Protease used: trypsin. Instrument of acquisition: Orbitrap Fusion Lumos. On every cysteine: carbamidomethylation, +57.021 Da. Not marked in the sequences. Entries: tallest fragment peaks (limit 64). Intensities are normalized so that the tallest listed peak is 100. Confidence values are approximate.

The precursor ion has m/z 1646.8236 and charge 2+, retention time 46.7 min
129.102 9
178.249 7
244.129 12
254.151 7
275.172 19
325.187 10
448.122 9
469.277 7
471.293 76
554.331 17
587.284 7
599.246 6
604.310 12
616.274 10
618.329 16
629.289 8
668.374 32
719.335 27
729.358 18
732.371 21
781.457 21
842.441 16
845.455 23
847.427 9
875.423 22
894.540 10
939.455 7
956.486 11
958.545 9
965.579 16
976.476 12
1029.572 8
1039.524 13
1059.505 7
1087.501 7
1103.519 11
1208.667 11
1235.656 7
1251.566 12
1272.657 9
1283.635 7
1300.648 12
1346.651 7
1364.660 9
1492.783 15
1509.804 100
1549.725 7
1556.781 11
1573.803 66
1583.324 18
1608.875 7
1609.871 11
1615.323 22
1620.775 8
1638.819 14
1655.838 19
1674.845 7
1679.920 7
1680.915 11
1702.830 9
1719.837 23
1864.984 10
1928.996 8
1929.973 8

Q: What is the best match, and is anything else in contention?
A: {"VFDKNDGVTM[Oxidation]QIGQAVPGFNEALLNM[Oxidation]PVGAK": 0.99}

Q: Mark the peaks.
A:
y15-CH4SO	1509.80
y5	471.29
y15	1573.80
y7-CH4SO	668.37
b6	719.34
y8	845.46
b16	1719.84
b8	875.42
y8-CH4SO	781.46
y7	732.37
y3	275.17
y16-NH3	1655.84
y6-CH4SO	554.33
y10-CH4SO	965.58
y6	618.33
b12-CH4SO	1300.65
b5	604.31
internal DK	244.13
b9	976.48
b11	1251.57
y15-NH3	1556.78
y16-CH4SO isotope	1609.87
y19-NH3++	956.49
y17-CH4SO isotope	1680.92
y12-CH4SO	1208.67
internal PGFNEA	616.27
y19-CH4SO	1864.98
y9-CH4SO	894.54
internal AVPG	325.19
y12	1272.66
b16-NH3	1702.83
b12	1364.66
y1-H2O	129.10
a8	847.43
y9	958.55
y19	1929.00
b15	1620.78
y10	1029.57
b14	1549.73
y17-CH4SO	1679.92
b20-NH3++	1059.51
y16-CH4SO	1608.88
internal VPG	254.15
b12-H2O	1346.65
b5-NH3	587.28

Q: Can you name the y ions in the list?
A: y3, y5, y6, y7, y8, y9, y10, y12, y15 and y19.

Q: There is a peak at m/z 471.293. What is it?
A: What appears at m/z 471.293 is y5, namely the last 5 residues (PVGAK), charge 1+.

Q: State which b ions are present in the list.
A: b5, b6, b8, b9, b11, b12, b14, b15 and b16.

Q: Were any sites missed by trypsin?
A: 1 left uncut: after K4.